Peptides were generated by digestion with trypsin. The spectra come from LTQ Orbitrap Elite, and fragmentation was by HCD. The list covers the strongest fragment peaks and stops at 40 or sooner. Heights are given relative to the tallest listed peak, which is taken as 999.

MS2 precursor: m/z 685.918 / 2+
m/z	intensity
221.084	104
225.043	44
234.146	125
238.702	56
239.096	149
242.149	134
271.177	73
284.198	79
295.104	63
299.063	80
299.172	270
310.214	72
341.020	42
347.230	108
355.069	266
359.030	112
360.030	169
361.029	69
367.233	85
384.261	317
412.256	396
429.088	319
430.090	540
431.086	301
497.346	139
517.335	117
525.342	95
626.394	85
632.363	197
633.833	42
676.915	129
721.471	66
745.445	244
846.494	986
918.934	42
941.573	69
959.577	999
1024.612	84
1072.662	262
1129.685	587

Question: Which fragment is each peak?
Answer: {"234.146": "y2+", "242.149": "b3+", "271.177": "a4+", "284.198": "int LGL", "299.172": "b4+", "347.230": "y3+", "384.261": "a5+", "412.256": "b5+", "497.346": "a6+", "517.335": "y5+", "525.342": "b6+", "626.394": "b7+", "632.363": "y6+", "676.915": "parent-H2O++", "745.445": "y7+", "846.494": "y8+", "941.573": "y9-H2O+", "959.577": "y9+", "1024.612": "b11+", "1072.662": "y10+", "1129.685": "y11+"}

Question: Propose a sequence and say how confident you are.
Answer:
* GALGLLTLDGIISK 99%